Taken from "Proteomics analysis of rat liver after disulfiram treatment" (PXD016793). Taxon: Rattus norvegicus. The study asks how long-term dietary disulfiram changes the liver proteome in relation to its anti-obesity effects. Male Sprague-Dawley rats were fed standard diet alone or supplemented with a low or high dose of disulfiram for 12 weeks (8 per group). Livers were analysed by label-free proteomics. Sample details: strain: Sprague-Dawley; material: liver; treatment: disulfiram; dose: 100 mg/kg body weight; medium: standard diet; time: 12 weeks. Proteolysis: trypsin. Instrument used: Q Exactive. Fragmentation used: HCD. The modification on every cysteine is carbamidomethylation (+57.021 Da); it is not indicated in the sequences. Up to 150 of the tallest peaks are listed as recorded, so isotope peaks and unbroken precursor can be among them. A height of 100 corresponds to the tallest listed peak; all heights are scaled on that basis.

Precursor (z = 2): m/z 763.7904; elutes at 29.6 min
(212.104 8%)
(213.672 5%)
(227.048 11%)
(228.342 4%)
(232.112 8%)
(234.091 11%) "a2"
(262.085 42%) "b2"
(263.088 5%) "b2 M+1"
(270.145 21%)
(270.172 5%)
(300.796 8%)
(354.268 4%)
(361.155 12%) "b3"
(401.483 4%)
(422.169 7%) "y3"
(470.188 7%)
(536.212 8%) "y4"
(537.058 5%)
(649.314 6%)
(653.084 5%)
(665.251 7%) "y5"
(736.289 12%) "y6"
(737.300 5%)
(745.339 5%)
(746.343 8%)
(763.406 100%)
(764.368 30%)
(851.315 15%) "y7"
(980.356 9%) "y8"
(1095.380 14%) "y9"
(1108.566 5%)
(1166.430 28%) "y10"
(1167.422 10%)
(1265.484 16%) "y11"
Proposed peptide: TCVADEN(deam)AENCDK, probability 99%
Modifications: deamidation on N7; Mass error: +0.1 ppm; Matched intensity: 41%; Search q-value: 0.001; Source protein: Albumin (Alb, P02770); Organism: Rattus norvegicus; Neutral mass: 1525.566 Da; Order taken from the database: T1-C2, C11-K13